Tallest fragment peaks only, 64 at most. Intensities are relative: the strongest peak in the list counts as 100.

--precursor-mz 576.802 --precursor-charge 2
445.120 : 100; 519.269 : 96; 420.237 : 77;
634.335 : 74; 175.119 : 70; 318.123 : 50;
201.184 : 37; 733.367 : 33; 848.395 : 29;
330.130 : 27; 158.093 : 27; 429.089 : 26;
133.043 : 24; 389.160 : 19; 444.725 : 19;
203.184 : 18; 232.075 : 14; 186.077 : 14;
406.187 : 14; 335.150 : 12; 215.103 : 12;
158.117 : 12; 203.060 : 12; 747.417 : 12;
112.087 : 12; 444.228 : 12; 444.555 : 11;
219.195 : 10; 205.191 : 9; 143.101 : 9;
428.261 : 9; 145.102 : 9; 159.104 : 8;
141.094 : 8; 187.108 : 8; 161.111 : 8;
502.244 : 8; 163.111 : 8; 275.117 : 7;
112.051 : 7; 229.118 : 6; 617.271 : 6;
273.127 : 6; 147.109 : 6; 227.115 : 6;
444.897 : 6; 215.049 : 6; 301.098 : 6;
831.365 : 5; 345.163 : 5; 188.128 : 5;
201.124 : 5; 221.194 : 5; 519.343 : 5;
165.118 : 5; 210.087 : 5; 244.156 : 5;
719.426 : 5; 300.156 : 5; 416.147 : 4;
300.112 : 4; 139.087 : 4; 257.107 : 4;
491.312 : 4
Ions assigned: y1 at 175.119 | y2 at 335.150 | y3 at 406.187 | y4 at 519.269 | y6 at 733.367 | b1 at 420.237 | b3 at 634.335 | b4 at 747.417 | y1-NH3 at 158.093 | y2-NH3 at 318.123 | y3-NH3 at 389.160 | y4-NH3 at 502.244 | y5-NH3 at 617.271 | a2 at 491.312 | a4 at 719.426 | int. VD-CO at 187.108 | int. DL-CO at 201.124 | int. VD at 215.103 | int. DL at 229.118 | int. AC[+57.0215] at 232.075 | int. DLA at 300.156 | int. LAC[+57.0215] at 345.163 | R-NH3 immonium at 112.087 | C(cam) immonium at 133.043
ID: [+304.2054]-DVDLAC[+57.0215]R, 0.50 / [+304.2054]-DVDIAC[+57.0215]R, 0.50
The sequence fits with Ile and with Leu.
Measured neutral mass: 1151.589 Da

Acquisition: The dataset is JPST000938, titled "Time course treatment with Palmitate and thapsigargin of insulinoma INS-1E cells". The sample derives from Rattus rattus. The sample: material: INS-1E insulinoma cells; strain: INS-1E. Digestion protease: trypsin. Which instrument and fragmentation? LTQ Orbitrap Velos and HCD.